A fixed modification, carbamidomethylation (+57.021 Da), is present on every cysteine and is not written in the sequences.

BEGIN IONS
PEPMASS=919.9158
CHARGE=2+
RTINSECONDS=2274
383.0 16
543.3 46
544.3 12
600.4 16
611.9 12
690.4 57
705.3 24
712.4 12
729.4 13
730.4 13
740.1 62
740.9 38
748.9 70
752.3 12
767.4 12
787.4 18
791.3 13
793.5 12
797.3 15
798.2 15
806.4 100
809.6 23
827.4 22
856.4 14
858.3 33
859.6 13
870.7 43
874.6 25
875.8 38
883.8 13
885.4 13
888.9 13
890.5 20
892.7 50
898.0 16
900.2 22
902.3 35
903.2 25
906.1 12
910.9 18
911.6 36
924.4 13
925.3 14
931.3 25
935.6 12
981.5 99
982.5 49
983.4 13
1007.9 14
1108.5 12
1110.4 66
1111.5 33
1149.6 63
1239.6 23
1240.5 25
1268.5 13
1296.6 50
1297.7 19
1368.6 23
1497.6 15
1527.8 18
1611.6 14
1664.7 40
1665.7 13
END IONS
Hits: {"VKDQEEEGPHFCAHR": "99%"}
Modified residues: only the fixed ones
Elemental formula: C77H115N25O26S
Mass error: +0.3 ppm
Intensity explained: 56%
Order taken from the database: C12-A13
What each peak is: 806.4 -> y13²⁺ | 981.5 -> y8 | 748.9 -> y12²⁺ | 1110.4 -> y9 | 1149.6 -> b10 | 690.4 -> y5 | 1296.6 -> b11 | 982.5 -> y8 M+1 | 543.3 -> y4 | 870.7 -> y14²⁺ | 1664.7 -> b14 | 1111.5 -> y9 M+1 | 858.3 -> b7 | 1239.6 -> y10 | 1368.6 -> y11 | 827.4 -> y6 | 1297.7 -> b11 M+1 | 910.9 -> parent-H2O²⁺ | 1527.8 -> b13 | 600.4 -> b5 | 1611.6 -> y13 | 1665.7 -> b14 M+1 | 729.4 -> b6 | 924.4 -> y7 | 544.3 -> y4 M+1 | 712.4 -> b6-NH3

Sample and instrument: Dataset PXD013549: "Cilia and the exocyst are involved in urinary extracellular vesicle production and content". Sample species: Canis lupus familiaris. Conditions of this sample: strain: MDCK; material: extracellular vesicles from conditioned medium; medium: MEM with 5% exosome-depleted FBS; extract: ultracentrifugation pellet, tryptic digest. The digest was prepared with trypsin. Instrument = LTQ Orbitrap Elite. Expect fragment mass errors of up to 0.5 m/z.